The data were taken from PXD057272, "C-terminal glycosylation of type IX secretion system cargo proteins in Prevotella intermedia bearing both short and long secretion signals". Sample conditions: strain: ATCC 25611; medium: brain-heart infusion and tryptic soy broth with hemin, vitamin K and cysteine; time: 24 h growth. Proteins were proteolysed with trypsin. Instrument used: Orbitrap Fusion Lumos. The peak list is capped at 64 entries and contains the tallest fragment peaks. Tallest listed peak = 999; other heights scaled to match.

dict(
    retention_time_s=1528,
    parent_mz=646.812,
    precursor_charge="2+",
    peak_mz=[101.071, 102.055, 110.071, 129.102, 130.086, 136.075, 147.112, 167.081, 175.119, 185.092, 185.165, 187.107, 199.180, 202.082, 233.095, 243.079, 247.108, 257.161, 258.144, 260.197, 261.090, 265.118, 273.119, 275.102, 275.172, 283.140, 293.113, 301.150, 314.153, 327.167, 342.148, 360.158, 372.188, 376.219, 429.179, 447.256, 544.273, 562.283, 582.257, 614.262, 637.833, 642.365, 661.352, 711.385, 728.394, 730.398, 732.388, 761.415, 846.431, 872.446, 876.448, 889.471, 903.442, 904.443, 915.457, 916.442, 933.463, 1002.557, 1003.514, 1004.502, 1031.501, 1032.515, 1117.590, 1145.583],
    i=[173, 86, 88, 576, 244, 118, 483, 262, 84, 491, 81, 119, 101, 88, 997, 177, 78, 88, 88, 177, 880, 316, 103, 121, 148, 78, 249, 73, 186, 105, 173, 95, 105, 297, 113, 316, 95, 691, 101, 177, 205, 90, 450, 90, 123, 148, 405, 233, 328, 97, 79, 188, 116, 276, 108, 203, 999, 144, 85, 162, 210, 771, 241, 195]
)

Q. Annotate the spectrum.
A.
y9 933.46
a2 233.10
b2 261.09
y5 562.28
y1-H2O 129.10
y1 147.11
y6 661.35
y7 732.39
y8 846.43
y4 447.26
y3 376.22
y1-NH3 130.09
y9-NH3 916.44
b2-H2O 243.08
b6-H2O 614.26
imm(Q) 101.07
b3-H2O 342.15
y2 275.17
internal-VS 187.11
b4-H2O 429.18
y9-H2O 915.46
internal-VSNA 372.19
internal-SNA 273.12
b3 360.16
y5-H2O 544.27
internal-SN 202.08
y2-NH3 258.14
y2-H2O 257.16
a1 102.06
internal-VSN-H2O 283.14
internal-VSN 301.15

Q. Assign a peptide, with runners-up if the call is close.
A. EMVSNAVDATQK
Probability: 99%